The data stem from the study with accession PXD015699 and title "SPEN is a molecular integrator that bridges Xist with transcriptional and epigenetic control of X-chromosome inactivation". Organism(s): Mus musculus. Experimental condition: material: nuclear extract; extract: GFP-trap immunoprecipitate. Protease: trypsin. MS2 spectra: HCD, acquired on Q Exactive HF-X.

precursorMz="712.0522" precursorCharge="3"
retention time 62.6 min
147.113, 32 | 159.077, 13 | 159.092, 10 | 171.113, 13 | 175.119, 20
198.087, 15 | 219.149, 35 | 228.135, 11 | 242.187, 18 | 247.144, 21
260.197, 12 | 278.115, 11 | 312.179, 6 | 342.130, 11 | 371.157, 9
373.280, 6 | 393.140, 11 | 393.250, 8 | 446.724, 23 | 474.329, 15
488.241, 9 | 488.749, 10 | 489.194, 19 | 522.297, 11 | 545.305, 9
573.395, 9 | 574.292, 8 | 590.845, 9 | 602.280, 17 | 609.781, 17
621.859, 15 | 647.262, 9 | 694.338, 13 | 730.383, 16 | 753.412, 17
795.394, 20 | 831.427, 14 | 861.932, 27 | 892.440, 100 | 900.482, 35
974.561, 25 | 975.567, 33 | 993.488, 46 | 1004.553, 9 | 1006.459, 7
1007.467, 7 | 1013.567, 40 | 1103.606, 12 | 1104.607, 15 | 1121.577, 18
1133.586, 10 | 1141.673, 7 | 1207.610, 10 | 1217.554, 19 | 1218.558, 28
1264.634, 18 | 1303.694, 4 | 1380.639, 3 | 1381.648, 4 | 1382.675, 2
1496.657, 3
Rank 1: LGLKPDEFIKTPTGDEFVK
Probability correct: 0.99
Also possible: none
PTMs: none | Monoisotopic mass: 2133.1358 Da | Precursor error: -0.5 ppm | Share of listed intensity explained: 57% | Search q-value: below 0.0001 | Protein: DNA polymerase delta catalytic subunit (Pold1, P52431) | Position in protein: 628-646 | Taxon: Mus musculus | Residues whose order the peaks leave open: L1-G2, L3-K4, P5-E7, G14-D15, F17-V18
Annotation:
- y1, 147.11
- y3, 393.25
- y4, 522.30
- y6, 694.34
- y7, 795.39
- y8, 892.44
- y8(2+), 446.72
- y9, 993.49
- y10, 1121.58
- y15(2+), 861.93
- b2, 171.11
- b7, 753.41
- b8, 900.48
- b9, 1013.57
- b11(2+), 621.86
- y9-18(2+), 488.24
- TG internal, 159.08
- FV-28 internal, 219.15
- LK internal, 242.19
- FV internal, 247.14
- PDE internal, 342.13
- PTGD internal, 371.16
- PDEF internal, 489.19
- PDEFI internal, 602.28